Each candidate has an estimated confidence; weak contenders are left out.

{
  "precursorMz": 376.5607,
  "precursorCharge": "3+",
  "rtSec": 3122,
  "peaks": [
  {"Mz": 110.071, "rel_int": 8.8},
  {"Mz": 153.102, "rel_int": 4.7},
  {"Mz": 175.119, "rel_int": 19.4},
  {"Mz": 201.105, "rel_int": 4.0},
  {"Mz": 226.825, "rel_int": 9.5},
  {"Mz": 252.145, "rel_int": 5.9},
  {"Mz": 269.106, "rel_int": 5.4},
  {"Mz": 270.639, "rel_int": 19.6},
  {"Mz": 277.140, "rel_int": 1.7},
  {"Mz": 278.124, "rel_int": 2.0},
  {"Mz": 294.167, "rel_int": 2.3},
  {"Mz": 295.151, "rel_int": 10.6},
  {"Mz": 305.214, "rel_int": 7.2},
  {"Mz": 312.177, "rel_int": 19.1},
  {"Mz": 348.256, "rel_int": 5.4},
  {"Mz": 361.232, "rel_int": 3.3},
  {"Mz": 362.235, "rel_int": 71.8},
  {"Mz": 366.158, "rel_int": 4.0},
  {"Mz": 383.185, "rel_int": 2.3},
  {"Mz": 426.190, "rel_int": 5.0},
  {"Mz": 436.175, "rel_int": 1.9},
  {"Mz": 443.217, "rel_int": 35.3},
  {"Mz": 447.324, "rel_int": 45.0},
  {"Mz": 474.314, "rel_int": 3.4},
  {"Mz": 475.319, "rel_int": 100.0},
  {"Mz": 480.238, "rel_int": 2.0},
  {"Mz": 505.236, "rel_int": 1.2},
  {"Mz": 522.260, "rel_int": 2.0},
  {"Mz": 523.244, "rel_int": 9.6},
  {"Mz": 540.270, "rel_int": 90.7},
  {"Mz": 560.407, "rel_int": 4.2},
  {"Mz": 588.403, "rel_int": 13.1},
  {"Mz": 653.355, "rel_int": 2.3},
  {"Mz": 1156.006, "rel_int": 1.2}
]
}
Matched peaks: Imm-H at 110.071, y1 at 175.119, internal MH at 269.106, y4++ at 270.639, y2-H2O at 294.167, y2-NH3 at 295.151, whole tag at 305.214, y2 at 312.177, b1 at 362.235, internal PMH at 366.158, y3-NH3 at 426.190, y3 at 443.217, a2 at 447.324, b2 at 475.319, y4-H2O at 522.260, y4-NH3 at 523.244, y4 at 540.270, a3 at 560.407, b3 at 588.403, y5 at 653.355
Top candidate: [TMTpro]-GLLPMHR
Assignment confidence: high, 99%
PTMs: a TMTpro tag on the N-terminus; Calculated mass: 1126.6606 Da; Matched intensity: 91%; Bond coverage: 6 of 6; Measured neutral mass: 1126.660 Da; Order taken from the database: none

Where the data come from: Peptides were produced with trypsin as the protease. The instrument in this experiment was Orbitrap Fusion Lumos.